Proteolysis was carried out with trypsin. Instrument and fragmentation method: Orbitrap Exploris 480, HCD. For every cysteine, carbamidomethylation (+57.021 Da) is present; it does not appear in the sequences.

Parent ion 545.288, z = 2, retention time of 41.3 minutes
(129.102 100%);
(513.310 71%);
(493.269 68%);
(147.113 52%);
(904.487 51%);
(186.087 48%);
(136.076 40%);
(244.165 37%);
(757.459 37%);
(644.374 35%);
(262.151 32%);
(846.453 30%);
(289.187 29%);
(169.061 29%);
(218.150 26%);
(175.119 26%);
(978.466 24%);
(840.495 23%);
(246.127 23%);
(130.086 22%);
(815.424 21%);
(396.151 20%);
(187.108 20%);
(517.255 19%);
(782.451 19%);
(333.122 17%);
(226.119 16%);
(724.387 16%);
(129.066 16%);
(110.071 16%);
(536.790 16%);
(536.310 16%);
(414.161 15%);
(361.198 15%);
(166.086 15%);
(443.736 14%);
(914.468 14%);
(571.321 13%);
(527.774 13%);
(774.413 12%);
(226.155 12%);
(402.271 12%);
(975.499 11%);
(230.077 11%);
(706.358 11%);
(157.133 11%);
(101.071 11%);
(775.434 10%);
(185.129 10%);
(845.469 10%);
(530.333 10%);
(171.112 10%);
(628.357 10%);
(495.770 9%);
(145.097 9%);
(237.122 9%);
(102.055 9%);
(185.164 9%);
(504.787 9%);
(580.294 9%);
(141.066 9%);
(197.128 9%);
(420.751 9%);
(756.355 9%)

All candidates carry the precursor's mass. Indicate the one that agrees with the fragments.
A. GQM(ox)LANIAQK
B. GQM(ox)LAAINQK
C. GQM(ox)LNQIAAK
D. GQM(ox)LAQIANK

Option C: GQM(ox)LNQIAAK. Matches among the b and y ions: 6 for A, 6 for B, 10 for C and 6 for D.

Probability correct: 99%
Marked peaks:
  147.11 y1
  218.15 y2
  289.19 y3
  402.27 y4
  530.33 y5
  644.37 y6
  757.46 y7
  904.49 y8
  186.09 b2
  333.12 b3
  129.10 y1-H2O
  130.09 y1-NH3
  840.50 y8-CH4SO
  169.06 b2-NH3
  101.07 Q immonium